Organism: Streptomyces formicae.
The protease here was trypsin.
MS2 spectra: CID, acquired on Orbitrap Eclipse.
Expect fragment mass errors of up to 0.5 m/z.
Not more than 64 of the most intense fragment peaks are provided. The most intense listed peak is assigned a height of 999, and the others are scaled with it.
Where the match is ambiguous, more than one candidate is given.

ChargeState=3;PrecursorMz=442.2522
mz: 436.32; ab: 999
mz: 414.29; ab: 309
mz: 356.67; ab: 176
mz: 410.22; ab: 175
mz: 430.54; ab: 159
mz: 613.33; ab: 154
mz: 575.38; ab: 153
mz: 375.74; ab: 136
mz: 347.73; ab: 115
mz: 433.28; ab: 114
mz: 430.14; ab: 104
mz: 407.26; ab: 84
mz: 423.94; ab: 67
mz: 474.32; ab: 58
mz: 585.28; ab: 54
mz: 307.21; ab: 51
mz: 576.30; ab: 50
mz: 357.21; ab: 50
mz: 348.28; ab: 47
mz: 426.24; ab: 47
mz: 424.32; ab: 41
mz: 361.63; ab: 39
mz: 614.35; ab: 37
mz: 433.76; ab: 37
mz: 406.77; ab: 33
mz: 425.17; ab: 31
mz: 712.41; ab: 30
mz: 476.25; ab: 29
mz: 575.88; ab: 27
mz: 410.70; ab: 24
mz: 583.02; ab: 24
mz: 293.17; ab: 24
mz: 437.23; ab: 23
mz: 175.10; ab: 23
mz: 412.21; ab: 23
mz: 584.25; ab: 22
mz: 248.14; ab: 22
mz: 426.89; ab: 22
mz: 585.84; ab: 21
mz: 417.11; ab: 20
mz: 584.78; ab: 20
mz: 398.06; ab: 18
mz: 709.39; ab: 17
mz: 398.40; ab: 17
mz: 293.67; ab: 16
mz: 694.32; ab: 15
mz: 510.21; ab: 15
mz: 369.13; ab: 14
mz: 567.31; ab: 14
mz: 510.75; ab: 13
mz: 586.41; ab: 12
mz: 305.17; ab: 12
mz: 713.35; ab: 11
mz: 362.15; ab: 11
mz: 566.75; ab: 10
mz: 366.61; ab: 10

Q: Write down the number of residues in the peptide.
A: Residues: 10.

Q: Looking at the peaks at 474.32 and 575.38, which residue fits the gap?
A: The spacing of 101.06 matches threonine (T), whose residue mass is 101.05.

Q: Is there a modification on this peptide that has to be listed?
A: Yes, it bears a TMTpro tag on the N-terminus.

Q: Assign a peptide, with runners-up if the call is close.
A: [TMTpro]-GGGHHTSVLR, probability 99%

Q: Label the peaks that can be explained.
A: 175.10 y1; 347.73 y6-18^2; 356.67 y6^2; 375.74 b5^2; 426.24 b6^2; 436.32 p-18^3; 474.32 y4; 476.25 b3; 575.38 y5; 575.88 b9^2; 613.33 b4; 614.35 b4 M+1; 712.41 y6; 713.35 y6 M+1

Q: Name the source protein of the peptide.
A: alanine--glyoxylate transaminase (KY5_6702, A0A291QIU6), residues 392 to 401.

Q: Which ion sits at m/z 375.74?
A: The peak at m/z 375.74 comes from b5^2, that is, the first 5 residues (GGGHH), charge 2+.